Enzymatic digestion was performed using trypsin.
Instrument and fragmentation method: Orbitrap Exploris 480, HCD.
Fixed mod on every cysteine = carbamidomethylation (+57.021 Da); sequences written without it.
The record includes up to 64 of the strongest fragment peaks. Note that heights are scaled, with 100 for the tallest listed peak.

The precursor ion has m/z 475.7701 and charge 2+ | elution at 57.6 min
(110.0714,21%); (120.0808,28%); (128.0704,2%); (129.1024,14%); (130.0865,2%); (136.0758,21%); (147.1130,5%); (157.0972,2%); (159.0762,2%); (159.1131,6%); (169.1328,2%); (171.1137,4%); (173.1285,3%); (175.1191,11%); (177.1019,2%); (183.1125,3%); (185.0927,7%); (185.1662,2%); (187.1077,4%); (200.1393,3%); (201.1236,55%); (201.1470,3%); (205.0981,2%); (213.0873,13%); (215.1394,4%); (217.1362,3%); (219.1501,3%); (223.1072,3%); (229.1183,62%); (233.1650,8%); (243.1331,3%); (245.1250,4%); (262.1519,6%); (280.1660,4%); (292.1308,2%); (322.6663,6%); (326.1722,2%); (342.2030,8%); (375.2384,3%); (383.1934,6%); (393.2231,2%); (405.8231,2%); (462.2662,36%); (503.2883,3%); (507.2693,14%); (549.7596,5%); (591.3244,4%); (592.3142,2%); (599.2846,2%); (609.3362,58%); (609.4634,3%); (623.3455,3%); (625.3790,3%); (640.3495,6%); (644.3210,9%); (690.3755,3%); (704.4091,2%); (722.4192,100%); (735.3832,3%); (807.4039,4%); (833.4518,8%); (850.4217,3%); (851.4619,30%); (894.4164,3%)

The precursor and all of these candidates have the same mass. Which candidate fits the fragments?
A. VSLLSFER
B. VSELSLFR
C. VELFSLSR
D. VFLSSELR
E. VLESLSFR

C
Totals of matched b and y ions: 4 for A, 3 for B, 9 for C, 2 for D and 4 for E.

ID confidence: high
Peaks accounted for:
175.1191	y1 +R
262.1519	y2 +S
375.2384	y3 +L
462.2662	y4 +S
609.3362	y5 +F
722.4192	y6 +L
851.4619	y7 +E
229.1183	b2 +VE
342.2030	b3 +L
245.1250	y2-NH3
591.3244	y5-H2O
592.3142	y5-NH3
704.4091	y6-H2O
833.4518	y7-H2O
201.1236	a2
215.1394	EL-CO internal
243.1331	EL internal
120.0808	Imm-F